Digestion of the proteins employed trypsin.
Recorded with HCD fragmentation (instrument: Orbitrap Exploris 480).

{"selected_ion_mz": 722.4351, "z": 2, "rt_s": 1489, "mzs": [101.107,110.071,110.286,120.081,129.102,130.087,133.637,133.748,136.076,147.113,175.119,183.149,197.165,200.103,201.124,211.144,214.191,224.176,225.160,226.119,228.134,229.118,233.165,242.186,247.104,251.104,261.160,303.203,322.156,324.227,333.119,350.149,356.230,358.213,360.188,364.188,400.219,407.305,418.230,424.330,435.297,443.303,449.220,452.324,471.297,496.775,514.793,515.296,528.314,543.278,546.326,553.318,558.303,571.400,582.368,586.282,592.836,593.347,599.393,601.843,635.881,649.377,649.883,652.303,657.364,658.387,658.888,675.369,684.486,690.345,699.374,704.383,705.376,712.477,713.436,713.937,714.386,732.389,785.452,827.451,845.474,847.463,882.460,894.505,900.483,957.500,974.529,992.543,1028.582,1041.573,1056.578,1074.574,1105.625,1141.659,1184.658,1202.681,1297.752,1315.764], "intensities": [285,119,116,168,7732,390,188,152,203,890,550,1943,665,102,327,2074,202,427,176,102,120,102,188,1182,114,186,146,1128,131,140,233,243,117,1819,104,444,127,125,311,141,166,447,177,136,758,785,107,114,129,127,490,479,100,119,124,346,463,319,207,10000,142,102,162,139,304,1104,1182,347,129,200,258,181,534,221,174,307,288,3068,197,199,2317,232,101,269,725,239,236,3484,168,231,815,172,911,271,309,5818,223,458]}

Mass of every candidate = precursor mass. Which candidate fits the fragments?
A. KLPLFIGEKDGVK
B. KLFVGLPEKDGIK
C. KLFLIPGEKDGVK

A, peptide KLPLFIGEKDGVK. Matching b and y ions: 22 for A, 11 for B and 16 for C.

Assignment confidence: 0.99
Fragment assignments: 101.107 a1, 120.081 imm F, 129.102 y1-H2O, 130.087 y1-NH3, 147.113 y1, 183.149 int(LP-CO), 211.144 int(LP), 214.191 a2, 224.176 b2-H2O, 225.160 b2-NH3, 233.165 int(LF-CO), 242.186 b2, 261.160 int(LF), 303.203 y3, 324.227 int(LPL), 358.213 int(PLF), 400.219 y4-H2O, 418.230 y4, 424.330 a4, 435.297 b4-NH3, 452.324 b4, 471.297 int(LPLF), 496.775 y9++, 528.314 y5-H2O, 546.326 y5, 553.318 y10++, 571.400 a5, 582.368 b5-NH3, 592.836 y11-H2O++, 599.393 b5, 601.843 y11++, 649.377 b12++, 649.883 b12++ 13C, 657.364 y6-H2O, 658.387 y12++, 658.888 y12++ 13C, 675.369 y6, 684.486 a6, 712.477 b6, 714.386 y7-H2O, 732.389 y7, 845.474 y8, 974.529 y9-H2O, 992.543 y9, 1105.625 y10, 1141.659 b10, 1202.681 y11, 1297.752 b12, 1315.764 y12